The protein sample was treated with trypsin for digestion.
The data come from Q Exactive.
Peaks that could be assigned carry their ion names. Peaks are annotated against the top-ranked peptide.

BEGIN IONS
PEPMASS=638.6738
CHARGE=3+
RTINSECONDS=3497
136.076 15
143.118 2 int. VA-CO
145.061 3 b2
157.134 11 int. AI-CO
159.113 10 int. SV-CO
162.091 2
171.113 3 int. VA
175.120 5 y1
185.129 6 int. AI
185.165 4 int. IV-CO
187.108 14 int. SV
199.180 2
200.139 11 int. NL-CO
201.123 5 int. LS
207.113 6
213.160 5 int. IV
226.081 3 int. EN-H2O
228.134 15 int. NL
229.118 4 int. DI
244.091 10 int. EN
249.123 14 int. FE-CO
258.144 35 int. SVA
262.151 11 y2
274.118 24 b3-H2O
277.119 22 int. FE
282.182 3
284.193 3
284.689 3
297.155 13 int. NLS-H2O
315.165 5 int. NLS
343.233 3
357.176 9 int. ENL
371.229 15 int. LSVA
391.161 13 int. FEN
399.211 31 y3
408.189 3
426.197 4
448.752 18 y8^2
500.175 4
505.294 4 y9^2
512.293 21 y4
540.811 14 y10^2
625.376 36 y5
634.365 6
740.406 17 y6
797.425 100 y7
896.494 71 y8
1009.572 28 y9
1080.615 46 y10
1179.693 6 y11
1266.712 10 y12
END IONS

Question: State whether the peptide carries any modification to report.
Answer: Modifications to report: none.

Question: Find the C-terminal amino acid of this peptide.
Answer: Arginine [R].

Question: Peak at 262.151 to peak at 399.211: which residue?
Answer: A residue mass of 137.059, that of histidine (H), matches the observed gap of 137.060.

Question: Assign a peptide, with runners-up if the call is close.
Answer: GSFENLSVAIVGDILHSR
Confidence: high

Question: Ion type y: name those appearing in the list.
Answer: y1, y2, y3, y4, y5, y6, y7, y8, y9, y10, y11 and y12.

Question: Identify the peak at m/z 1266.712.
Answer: The m/z 1266.712 peak is y12, meaning the last 12 residues (SVAIVGDILHSR), charge 1+.